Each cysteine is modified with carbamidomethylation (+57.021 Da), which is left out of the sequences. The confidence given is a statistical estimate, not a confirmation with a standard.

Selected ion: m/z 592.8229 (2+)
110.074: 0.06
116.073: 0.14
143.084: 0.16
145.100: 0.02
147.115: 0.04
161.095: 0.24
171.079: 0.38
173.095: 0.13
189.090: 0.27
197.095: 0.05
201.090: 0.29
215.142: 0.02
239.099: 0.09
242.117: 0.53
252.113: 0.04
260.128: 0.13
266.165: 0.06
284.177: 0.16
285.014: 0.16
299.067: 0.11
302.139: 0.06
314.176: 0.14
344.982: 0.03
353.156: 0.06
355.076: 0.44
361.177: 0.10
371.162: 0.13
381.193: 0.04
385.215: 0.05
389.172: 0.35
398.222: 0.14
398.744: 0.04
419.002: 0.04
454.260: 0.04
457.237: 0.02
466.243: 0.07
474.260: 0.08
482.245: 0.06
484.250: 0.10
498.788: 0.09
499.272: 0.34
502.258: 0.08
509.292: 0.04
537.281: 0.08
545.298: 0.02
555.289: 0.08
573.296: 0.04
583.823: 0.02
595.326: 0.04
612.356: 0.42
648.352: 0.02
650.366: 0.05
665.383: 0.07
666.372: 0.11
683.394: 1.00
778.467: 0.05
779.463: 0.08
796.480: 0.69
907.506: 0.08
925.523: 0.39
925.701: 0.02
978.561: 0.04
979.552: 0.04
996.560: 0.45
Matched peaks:
147.115	y1 +K
284.177	y2 +H
398.222	y3 +N
499.272	y4 +T
612.356	y5 +L
683.394	y6 +A
796.480	y7 +L
398.744	y7++
925.523	y8 +E
996.560	y9 +A
498.788	y9++
189.090	b2 +ST
260.128	b3 +A
389.172	b4 +E
502.258	b5 +L
573.296	b6 +A
266.165	y2-H2O
381.193	y3-NH3
482.245	y4-NH3
595.326	y5-NH3
665.383	y6-H2O
666.372	y6-NH3
778.467	y7-H2O
907.506	y8-H2O
454.260	y8-H2O++
171.079	b2-H2O
242.117	b3-H2O
371.162	b4-H2O
484.250	b5-H2O
555.289	b6-H2O
161.095	a2
361.177	a4
474.260	a5
545.298	a6
583.823	precursor-H2O++
145.100	TA-CO internal
173.095	TA internal
201.090	AE internal
215.142	LT internal
252.113	NH internal
302.139	TAE internal
314.176	AEL internal
385.215	AELA internal
110.074	imm(H)
Potential peptides:
  STAELALTNHK: 99%
Elemental formula: C50H85N15O18 | Backbone bonds with an ion: 9 of 10 | Species: Homo sapiens | Precursor neutral mass: 1183.631 Da | Order taken from the database: S1-T2

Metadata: The sample was prepared from Homo sapiens. Acquired with HCD fragmentation.